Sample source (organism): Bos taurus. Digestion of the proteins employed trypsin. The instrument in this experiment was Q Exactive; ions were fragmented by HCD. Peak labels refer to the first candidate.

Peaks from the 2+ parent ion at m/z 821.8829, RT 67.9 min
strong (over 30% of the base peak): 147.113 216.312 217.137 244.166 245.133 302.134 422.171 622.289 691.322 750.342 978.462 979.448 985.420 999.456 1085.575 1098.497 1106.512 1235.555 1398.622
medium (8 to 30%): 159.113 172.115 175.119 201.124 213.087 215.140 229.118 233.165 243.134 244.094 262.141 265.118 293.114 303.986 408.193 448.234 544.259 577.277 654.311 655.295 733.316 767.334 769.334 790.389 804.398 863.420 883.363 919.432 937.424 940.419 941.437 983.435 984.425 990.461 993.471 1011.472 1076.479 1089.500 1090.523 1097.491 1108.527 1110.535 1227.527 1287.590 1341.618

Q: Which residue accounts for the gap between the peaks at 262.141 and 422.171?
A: Gap of 160.030 observed, consistent with residue mass 160.031 for cysteine (C) with carbamidomethylation.

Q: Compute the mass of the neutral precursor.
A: Take the m/z, subtract 1.00728, multiply what remains by 2, and you get 1641.751 Da.

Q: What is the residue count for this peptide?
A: Its length is 13 residues.

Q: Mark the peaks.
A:
m/z 217.137: a2
m/z 245.133: b2
m/z 622.289: y5
m/z 978.462: y8
m/z 1235.555: y10
m/z 1398.622: y11
m/z 1106.512: y9
m/z 147.113: y1
m/z 750.342: y6
m/z 422.171: y3
m/z 863.420: y7
m/z 1089.500: y9-17
m/z 408.193: b3
m/z 733.316: y6-17
m/z 262.141: y2

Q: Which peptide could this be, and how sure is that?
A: MLYEQDLQSLC(cam)DK
Probability correct: 0.90
Alternatives: none close

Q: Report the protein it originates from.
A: Zinc fingers and homeoboxes 3 (ZHX3, A0ABI0NPU6), residues 847 to 859.